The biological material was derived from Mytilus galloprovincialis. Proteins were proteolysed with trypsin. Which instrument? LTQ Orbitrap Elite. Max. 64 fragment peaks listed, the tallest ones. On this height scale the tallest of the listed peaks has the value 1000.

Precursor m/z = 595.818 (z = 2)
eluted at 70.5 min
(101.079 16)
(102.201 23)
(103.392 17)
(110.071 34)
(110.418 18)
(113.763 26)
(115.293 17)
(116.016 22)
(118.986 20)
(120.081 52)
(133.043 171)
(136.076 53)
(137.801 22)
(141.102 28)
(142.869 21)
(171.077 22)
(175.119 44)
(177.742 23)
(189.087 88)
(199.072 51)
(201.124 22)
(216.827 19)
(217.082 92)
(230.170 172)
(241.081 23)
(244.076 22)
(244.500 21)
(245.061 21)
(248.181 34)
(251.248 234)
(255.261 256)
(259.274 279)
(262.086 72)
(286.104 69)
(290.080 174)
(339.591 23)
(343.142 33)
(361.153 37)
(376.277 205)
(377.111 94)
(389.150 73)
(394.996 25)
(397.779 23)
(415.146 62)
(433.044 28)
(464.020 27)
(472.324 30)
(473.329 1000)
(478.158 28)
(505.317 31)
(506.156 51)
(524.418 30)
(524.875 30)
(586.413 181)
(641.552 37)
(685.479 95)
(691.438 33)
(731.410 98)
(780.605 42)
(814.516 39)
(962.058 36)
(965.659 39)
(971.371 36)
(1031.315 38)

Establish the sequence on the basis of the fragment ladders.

The uncharged mass of the precursor at m/z 595.818 (2+) is 1189.621 Da.

y series | from C-terminus | start H2O + H+ (19.018):
y1 376.277: +357.259 = K(+229.16)
y2 473.329: +97.052 = P
y3 586.413: +113.084 = L/I
y4 685.479: +99.066 = V
y5 814.516: +129.037 = E
Delta mass, final y ion to intact peptide (MH+): 376.11 = a gap that this step does not resolve

b series read N-terminus first; origin at a proton (1.007):
b2 217.082: +216.075 = a gap (could be D + T, or E + S, in either order)
b3 377.111: +160.029 = C(+57.02)
b4 506.156: +129.045 = E

Result: <gap 216.075>C(cam)EVLPK(tmt), incomplete where a mass is shown. Read L as L or I.

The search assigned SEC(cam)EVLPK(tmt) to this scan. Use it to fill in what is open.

The gap of 216.075 is SE, calculated 216.075.
The peptide's calculated mass is 1189.622 Da.

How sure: firm, 99%
Fragment matches:
133.043 imm(C(cam))
189.087 a2
199.072 b2-H2O
217.082 b2
230.170 cleaved tag
376.277 y1
377.111 b3
389.150 internal-C(cam)EV
473.329 y2
478.158 a4
506.156 b4
586.413 y3
685.479 y4
814.516 y5